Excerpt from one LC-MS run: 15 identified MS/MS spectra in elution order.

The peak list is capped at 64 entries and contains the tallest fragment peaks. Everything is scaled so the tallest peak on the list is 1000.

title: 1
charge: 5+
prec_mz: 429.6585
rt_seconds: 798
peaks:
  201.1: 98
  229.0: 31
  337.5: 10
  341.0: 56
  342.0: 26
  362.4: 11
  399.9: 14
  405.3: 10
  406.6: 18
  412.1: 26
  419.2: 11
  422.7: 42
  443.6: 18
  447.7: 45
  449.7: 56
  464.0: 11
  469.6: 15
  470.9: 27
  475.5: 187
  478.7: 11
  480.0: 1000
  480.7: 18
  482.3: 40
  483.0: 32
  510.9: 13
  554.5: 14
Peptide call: DIERGQVIAKPKTIIPHTK [high]
Order not fixed by the main ion series: D1-I2, E3-I8, A9-T13, P16-K19
Ion assignments: b(13)³⁺ 480.0 | a(2) 201.1 | y(4) 482.3 | b(2) 229.0 | y(11)³⁺ 412.1

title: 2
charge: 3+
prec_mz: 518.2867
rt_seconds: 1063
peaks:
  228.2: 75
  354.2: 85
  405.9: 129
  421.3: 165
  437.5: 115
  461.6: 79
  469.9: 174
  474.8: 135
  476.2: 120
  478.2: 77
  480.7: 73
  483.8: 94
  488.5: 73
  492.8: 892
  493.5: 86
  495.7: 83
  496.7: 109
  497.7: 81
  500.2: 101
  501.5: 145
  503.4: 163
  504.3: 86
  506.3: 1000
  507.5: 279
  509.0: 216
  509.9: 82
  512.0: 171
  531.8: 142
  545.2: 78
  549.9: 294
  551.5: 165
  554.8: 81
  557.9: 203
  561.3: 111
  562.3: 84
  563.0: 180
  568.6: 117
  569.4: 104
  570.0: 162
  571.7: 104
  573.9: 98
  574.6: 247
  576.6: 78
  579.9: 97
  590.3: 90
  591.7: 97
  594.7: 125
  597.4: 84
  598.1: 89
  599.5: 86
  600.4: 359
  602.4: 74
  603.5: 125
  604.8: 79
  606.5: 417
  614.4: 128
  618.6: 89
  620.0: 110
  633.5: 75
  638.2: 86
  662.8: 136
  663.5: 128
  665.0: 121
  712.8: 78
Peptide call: (pyro)-QLETNPEAIASIKR [high]
Order not fixed by the main ion series: Q1-L2, P6-A10, S11-R14
Ion assignments: y(9)²⁺ 492.8 | y(11)²⁺ 600.4 | y(10)²⁺ 549.9 | y(4) 503.4 | y(12)²⁺ 665.0 | b(3) 354.2

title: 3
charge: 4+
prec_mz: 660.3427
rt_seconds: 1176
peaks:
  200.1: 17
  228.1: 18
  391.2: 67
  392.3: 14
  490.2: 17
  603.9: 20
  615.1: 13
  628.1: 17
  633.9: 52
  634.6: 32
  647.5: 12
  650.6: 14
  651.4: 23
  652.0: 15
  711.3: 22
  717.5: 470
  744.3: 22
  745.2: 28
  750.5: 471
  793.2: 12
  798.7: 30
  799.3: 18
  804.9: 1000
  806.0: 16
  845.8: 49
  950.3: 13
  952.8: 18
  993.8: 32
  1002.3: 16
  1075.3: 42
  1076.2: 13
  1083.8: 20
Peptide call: NLYVYSGSEHPHLGQNPEKLEVK [high]
Order not fixed by the main ion series: N1-Y3, G7-K23
Ion assignments: y(20)³⁺ 750.5 | y(19)³⁺ 717.5 | b(3) 391.2 | y(17)³⁺ 633.9 | y(19)²⁺ 1075.3 | y(18)²⁺ 993.8 | b(3) 13C 392.3

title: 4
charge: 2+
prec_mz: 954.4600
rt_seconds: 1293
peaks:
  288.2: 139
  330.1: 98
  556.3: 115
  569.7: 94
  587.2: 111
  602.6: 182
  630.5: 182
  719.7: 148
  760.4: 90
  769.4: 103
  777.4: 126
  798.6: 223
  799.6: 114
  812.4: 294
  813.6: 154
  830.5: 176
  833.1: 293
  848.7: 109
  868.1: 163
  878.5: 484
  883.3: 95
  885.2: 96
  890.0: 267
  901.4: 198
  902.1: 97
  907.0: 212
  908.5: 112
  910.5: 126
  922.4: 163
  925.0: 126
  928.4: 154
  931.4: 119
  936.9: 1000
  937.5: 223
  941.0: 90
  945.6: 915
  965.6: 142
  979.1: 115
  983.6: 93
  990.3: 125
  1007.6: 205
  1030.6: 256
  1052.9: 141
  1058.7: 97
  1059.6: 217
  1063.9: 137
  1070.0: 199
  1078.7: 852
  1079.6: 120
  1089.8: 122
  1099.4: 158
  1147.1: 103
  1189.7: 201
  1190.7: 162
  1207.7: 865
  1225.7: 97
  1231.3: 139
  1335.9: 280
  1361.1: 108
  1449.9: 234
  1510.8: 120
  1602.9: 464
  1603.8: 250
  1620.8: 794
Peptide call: ENSQNKEAETFNLDIR [very high]
Order not fixed by the main ion series: S3-Q4, N12-D14, I15-R16
Ion assignments: precursor-H2O²⁺ 945.6 | y(10) 1207.7 | y(9) 1078.7 | b(14) 1620.8 | y(7) 878.5 | b(14)-H2O 1602.9 | b(7)-H2O 812.4 | y(14)²⁺ 833.1 | y(11) 1335.9 | y(15)²⁺ 890.0 | b(9) 1030.6 | y(12) 1449.9 | y(8) 1007.6 | y(10)-H2O 1189.7 | b(8) 901.4 | y(5) 630.5 | b(7) 830.5 | b(7)-H2O 13C 813.6 | y(2) 288.2 | y(6) 777.4 | y(9) 13C 1079.6 | b(5)-NH3 556.3

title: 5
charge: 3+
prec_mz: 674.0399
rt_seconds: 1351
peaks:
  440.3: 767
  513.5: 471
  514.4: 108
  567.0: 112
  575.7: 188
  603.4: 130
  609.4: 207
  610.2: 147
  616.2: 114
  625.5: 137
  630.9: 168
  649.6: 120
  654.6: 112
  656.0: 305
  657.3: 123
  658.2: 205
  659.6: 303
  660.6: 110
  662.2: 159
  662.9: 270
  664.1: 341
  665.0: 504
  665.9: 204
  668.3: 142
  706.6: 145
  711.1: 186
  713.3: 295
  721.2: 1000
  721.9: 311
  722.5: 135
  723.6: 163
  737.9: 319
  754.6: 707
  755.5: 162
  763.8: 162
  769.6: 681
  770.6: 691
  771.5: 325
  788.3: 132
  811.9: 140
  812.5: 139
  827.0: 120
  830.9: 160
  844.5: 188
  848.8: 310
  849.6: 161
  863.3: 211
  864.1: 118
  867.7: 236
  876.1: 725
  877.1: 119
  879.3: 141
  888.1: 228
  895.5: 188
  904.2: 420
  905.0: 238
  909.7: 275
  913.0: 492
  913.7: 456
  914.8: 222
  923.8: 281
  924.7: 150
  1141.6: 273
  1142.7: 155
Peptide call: LRQDSLVTIDRNYISAR [very high]
Order not fixed by the main ion series: L1-R2, Q3-D4, I9-D10
Ion assignments: y(7)²⁺ 440.3 | y(15)²⁺ 876.1 | y(13)²⁺ 754.6 | b(4) 513.5 | b(8) 913.7 | b(16)²⁺ 923.8 | b(10) 1141.6 | b(15)²⁺ 888.1 | b(8) 13C 914.8 | y(5) 609.4 | b(14)²⁺ 844.5 | y(12)²⁺ 711.1 | y(6) 723.6 | b(10) 13C 1142.7 | b(12)²⁺ 706.6 | precursor-H2O³⁺ 668.3 | b(7) 812.5 | b(13)²⁺ 788.3 | b(11)²⁺ 649.6 | y(11)²⁺ 654.6 | b(4) 13C 514.4

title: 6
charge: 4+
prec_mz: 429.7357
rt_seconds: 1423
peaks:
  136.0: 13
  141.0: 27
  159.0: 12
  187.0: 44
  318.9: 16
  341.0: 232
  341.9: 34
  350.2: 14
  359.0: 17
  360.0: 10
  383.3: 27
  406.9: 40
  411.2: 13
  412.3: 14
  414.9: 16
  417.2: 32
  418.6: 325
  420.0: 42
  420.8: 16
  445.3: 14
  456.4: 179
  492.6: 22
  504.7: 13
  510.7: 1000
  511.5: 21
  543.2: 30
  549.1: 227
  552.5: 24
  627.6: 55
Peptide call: ADYIGREVFYNLKK [high]
Order not fixed by the main ion series: Y3-I4, G5-V8, F9-K14
Ion assignments: y(12)³⁺ 510.7 | y(10)³⁺ 418.6 | y(13)³⁺ 549.1 | y(7)²⁺ or y(11)³⁺ 456.4 | y(10)²⁺ 627.6 | b(2) 187.0 | y(6)²⁺ 406.9

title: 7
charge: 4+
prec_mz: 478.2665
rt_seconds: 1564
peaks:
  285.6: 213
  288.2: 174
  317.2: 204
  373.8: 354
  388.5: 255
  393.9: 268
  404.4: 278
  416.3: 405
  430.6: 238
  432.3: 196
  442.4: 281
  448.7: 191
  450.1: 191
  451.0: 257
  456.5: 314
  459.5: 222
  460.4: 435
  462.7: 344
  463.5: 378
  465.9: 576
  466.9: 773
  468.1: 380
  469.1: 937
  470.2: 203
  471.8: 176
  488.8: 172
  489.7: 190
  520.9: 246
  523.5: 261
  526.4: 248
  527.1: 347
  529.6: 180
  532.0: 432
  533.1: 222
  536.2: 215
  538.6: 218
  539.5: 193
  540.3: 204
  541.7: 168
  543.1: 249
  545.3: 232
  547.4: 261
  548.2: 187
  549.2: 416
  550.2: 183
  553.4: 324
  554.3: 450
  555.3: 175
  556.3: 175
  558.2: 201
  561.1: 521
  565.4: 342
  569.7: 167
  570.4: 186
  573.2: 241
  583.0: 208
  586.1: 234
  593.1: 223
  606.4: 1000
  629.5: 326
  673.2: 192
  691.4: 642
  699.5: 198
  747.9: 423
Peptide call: SEKPSGIFEKDYIVLGK [very high]
Order not fixed by the main ion series: S1-I7, F8-I13, L15-K17
Ion assignments: y(10)²⁺ 606.4 | y(12)²⁺ or b(12)²⁺ 691.4 | b(13)²⁺ 747.9 | y(4) 416.3 | b(4) or y(11)³⁺ 442.4 | y(3) 317.2 | b(7) 699.5

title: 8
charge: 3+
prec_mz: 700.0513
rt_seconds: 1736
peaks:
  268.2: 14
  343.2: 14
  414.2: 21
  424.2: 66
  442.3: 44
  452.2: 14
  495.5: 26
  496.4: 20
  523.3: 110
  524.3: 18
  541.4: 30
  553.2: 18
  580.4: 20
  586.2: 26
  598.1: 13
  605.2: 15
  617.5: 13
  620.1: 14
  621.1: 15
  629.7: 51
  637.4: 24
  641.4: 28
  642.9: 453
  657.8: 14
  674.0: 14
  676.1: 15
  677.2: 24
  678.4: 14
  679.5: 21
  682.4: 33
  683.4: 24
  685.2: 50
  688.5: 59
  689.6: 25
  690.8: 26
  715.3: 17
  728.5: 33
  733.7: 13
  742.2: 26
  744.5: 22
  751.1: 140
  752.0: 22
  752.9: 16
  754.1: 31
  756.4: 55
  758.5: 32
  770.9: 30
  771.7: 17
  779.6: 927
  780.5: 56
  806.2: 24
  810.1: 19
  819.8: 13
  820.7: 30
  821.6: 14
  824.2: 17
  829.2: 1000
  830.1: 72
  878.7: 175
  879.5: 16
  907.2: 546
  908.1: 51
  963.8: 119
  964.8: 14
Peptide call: ATIGVVGNEENSLVNIGKAGR [high]
Order not fixed by the main ion series: A1-T2, N8-R21
Ion assignments: y(16)²⁺ 829.2 | y(15)²⁺ 779.6 | y(18)²⁺ 907.2 | b(13)²⁺ or y(19)³⁺ 642.9 | y(17)²⁺ 878.7 | y(14)²⁺ 751.1 | y(19)²⁺ 963.8 | b(6)-H2O 523.3 | b(5)-H2O 424.2 | b(5) 442.3 | b(6) 541.4 | b(6)-H2O 13C 524.3

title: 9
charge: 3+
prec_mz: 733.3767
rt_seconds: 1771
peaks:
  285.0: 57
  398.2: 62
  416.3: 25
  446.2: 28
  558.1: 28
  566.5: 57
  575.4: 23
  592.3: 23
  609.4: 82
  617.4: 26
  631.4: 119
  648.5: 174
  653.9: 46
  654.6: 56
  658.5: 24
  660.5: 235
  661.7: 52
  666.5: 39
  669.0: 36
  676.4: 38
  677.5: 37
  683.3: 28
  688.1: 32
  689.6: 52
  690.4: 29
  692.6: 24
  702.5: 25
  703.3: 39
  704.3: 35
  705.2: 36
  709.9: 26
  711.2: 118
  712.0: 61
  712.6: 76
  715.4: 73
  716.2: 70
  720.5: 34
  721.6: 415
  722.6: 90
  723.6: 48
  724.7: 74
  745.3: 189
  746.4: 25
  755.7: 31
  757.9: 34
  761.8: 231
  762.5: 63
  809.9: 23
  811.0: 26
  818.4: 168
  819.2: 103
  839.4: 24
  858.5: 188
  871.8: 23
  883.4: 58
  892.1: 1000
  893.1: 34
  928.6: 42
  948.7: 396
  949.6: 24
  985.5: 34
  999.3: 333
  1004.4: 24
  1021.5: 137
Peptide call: NSTIFLTDSPDEAYQKIQK [high]
Order not fixed by the main ion series: N1-S2, S9-K19
Ion assignments: y(15)²⁺ 892.1 | y(16)²⁺ 948.7 | y(17)²⁺ 999.3 | y(17)-H2O³⁺ or b(12)²⁺ 660.5 | y(13)²⁺ 761.8 | a(6) 648.5 | y(14)²⁺ 818.4 | y(12)²⁺ 711.2 | b(4)-H2O 398.2 | y(11)²⁺ 653.9 | b(6) 676.4 | b(4) 416.3

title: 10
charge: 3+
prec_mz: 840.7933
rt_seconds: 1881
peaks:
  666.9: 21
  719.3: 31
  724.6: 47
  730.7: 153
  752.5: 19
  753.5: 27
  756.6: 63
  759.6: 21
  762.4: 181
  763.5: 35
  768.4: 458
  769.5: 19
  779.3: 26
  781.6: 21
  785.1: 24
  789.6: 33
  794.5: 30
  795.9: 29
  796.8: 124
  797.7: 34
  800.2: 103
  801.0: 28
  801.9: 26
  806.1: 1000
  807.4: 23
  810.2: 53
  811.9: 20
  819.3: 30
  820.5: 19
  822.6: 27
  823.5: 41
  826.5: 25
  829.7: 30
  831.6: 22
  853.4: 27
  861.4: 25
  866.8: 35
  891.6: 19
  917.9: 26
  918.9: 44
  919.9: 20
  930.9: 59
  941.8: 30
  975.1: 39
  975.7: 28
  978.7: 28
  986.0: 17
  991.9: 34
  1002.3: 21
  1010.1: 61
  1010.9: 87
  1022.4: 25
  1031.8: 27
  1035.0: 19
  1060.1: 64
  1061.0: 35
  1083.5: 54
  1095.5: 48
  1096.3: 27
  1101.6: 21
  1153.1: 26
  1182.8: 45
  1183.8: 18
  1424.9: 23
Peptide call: RFEGYVTTEVLEGHLKNSKLIS [high]
Order not fixed by the main ion series: R1-V6, T8-E9, V10-L15, K16-K19
Ion assignments: b(21)³⁺ 806.1 | b(20)³⁺ 768.4 | b(20)-H2O³⁺ 762.4 | b(19)³⁺ 730.7 | b(9) 1083.5 | y(7) 789.6 | b(7) 853.4 | b(6) 752.5

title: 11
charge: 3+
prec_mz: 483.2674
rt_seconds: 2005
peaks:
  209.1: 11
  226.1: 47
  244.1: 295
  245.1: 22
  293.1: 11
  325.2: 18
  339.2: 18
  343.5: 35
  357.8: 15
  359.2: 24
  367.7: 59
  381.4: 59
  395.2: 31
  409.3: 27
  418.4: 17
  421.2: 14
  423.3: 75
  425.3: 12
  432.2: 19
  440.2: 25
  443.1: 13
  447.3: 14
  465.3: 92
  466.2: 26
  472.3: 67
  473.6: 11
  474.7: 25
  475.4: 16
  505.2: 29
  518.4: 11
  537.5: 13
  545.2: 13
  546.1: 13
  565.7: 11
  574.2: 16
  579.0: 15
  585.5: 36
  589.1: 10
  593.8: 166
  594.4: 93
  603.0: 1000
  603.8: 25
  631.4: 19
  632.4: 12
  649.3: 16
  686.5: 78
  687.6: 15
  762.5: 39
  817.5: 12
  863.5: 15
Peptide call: PKYEIMTILDPK [very high]
Order not fixed by the main ion series: P1-I5, P11-K12
Ion assignments: b(10)²⁺ 603.0 | y(2) 244.1 | b(10)-H2O²⁺ 593.8 | y(6) 686.5 | b(7)-H2O²⁺ 423.3 | y(4) 472.3 | b(6) 762.5 | y(5) 585.5 | y(7)²⁺ 409.3 | y(3) 359.2 | y(6) 13C 687.6

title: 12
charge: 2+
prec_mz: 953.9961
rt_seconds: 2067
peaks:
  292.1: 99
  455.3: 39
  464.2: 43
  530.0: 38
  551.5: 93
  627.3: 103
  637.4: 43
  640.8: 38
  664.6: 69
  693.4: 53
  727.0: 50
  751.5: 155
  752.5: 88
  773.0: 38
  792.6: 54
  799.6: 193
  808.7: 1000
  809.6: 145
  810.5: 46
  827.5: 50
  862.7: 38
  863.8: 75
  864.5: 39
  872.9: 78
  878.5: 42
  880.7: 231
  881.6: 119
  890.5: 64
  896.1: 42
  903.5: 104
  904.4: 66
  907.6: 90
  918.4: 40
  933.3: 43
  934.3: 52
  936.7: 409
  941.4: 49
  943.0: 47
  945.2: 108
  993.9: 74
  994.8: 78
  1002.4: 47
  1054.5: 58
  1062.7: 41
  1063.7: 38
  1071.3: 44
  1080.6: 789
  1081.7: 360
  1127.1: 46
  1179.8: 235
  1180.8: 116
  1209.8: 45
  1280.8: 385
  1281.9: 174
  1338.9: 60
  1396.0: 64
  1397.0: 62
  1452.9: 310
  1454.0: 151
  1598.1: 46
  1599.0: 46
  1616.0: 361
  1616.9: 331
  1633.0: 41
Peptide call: YQYGDTVSLESLYLKK [very high]
Order not fixed by the main ion series: Y1-Q2, Y13-L14
Ion assignments: y(14)²⁺ 808.7 | y(9) 1080.6 | y(11) 1280.8 | y(14) 1616.0 | y(9) 13C 1081.7 | y(14) 13C 1616.9 | y(13) 1452.9 | y(10) 1179.8 | y(7) 880.7 | a(7) or y(14)-H2O²⁺ 799.6 | y(11) 13C 1281.9 | y(6) 751.5 | y(13) 13C 1454.0 | y(7) 13C 881.6 | y(10) 13C 1180.8 | precursor-H2O²⁺ 945.2 | b(5) 627.3 | b(2) 292.1 | y(4) 551.5 | y(6) 13C 752.5 | y(8) 993.9 | y(5) 664.6 | y(12) 1396.0 | y(12) 13C 1397.0 | b(7) 827.5 | y(13)²⁺ 727.0 | y(9)-H2O 1062.7 | b(14) 1633.0 | b(3) 455.3 | y(7)-H2O 862.7

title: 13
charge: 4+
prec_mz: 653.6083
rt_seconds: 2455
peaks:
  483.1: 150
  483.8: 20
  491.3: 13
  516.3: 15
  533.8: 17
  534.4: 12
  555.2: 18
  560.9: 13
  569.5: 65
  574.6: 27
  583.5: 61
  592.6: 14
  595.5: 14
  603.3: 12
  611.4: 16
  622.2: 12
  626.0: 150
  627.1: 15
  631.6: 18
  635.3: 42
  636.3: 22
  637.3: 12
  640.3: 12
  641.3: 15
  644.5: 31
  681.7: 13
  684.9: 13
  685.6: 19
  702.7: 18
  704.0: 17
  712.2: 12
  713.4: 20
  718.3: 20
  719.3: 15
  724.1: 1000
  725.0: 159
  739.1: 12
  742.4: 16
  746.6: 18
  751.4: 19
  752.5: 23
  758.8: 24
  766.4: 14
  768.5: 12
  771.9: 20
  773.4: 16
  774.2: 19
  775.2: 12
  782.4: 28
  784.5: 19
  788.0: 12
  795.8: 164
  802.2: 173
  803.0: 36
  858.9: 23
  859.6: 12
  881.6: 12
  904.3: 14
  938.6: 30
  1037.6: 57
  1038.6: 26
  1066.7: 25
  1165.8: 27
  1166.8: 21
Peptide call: VKPGMLGVNIGVPVPREPFSFGGTR [high]
Order not fixed by the main ion series: V1-K2, P3-V8, N9-I10, P13-V14, P15-R25
Ion assignments: y(13)²⁺ 724.1 | y(15)²⁺ 802.2 | y(23)³⁺ 795.8 | y(13)³⁺ 483.1 | y(11)²⁺ 626.0 | b(12)²⁺ 583.5 | b(8) 782.4 | b(12) 1165.8 | b(11) 1066.7 | b(12) 13C 1166.8

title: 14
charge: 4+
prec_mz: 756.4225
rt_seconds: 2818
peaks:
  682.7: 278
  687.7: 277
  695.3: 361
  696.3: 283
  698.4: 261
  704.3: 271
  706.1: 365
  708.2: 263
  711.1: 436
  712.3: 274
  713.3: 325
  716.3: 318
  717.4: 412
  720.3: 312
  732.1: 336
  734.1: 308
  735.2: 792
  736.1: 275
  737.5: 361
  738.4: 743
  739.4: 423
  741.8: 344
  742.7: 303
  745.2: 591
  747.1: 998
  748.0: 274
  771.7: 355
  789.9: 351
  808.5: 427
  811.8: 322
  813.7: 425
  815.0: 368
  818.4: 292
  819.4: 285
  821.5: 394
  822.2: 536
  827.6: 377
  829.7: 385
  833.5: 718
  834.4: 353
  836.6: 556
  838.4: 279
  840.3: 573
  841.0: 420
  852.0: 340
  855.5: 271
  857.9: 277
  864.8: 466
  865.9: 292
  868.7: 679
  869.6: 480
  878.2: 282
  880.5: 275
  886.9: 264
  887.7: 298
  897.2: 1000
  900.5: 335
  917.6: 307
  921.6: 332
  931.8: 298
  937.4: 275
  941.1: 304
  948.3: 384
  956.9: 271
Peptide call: VLDKENIQVAASLFQLHGISATNIALEK [high]
Order not fixed by the main ion series: V1-A10, F14-K28
Ion assignments: y(15)²⁺ 821.5 | y(17)²⁺ 921.6 | y(16)²⁺ 878.2 | y(18)²⁺ 956.9

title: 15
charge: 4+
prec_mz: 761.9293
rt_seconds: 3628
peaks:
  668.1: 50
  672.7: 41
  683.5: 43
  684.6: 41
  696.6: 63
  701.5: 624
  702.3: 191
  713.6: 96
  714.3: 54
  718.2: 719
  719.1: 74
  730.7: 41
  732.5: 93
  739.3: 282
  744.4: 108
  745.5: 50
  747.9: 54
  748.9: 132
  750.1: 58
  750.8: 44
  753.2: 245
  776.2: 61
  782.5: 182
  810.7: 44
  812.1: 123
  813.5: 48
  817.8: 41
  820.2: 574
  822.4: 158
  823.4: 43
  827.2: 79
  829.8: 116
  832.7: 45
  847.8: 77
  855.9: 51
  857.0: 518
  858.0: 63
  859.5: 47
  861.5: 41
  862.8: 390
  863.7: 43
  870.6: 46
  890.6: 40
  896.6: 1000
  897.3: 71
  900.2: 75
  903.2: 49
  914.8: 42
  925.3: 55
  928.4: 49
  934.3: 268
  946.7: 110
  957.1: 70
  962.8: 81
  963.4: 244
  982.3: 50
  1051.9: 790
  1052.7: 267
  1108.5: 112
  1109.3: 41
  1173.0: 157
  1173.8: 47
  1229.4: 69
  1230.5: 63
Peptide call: TGSLTQLEIPLSFPKMEESLLDNIIKK [very high]
Order not fixed by the main ion series: T1-L4, P10-L11, S12-F13, P14-K27
Ion assignments: y(23)³⁺ 896.6 | y(18)²⁺ 1051.9 | y(18)³⁺ or b(7) 701.5 | y(21)³⁺ 820.2 | y(22)³⁺ 862.8 | y(19)³⁺ 739.3 | y(20)³⁺ 782.5 | y(20)²⁺ or y(10) 1173.0 | y(14)²⁺ 829.8 | y(19)²⁺ 1108.5 | y(16)²⁺ 946.7

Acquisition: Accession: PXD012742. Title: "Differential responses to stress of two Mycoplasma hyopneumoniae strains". The study's record names Mesomycoplasma hyopneumoniae J and Mesomycoplasma hyopneumoniae 7448. The sample was digested using trypsin. Tandem mass spectra were obtained on LTQ Orbitrap Elite by means of CID fragmentation. Fragment m/z values are accurate only to about 0.5.